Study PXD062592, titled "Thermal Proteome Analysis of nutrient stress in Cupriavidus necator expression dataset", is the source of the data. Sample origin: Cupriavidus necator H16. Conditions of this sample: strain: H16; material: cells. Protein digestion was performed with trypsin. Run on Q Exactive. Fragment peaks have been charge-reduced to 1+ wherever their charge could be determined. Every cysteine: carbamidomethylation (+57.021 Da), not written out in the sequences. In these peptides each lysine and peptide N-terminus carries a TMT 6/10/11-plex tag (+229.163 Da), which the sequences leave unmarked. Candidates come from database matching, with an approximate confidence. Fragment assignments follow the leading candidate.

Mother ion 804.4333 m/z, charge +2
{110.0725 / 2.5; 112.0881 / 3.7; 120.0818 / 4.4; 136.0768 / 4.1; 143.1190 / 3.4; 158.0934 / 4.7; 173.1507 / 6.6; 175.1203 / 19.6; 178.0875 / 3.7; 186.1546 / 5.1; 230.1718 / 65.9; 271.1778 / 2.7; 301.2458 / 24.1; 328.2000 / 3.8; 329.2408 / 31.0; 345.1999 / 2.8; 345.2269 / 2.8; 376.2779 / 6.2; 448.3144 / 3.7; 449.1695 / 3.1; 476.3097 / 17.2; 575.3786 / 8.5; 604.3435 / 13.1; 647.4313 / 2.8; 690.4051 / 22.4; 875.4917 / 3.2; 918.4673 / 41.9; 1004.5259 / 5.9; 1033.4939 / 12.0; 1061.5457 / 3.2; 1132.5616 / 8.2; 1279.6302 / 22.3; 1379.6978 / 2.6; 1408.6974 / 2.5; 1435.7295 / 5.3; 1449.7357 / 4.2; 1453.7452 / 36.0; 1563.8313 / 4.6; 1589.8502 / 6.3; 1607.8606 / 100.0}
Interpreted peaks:
175.1203  y1 +R
345.2269  y3 +GL
604.3435  y6 +GTT
918.4673  y9 +GQE
1033.4939  y10 +D
1132.5616  y11 +V
1279.6302  y12 +F
329.2408  b1 +V
476.3097  b2 +F
575.3786  b3 +V
690.4051  b4 +D
875.4917  b6 +GQ
1004.5259  b7 +E
1061.5457  b8 +G
158.0934  y1-NH3
271.1778  y2-NH3
328.2000  y3-NH3
301.2458  a1
448.3144  a2
1607.8606  p
112.0881  R-NH3 immonium
120.0818  F immonium
230.1718  whole tag
Possible sequences:
1. VFVDGQEGTTGLR: 0.99
Elemental formula: C67[13C]4H115N18[15N]O23 | Precursor error: +0.2 ppm | Matched intensity: 81% | Cleavages seen: 9 of 12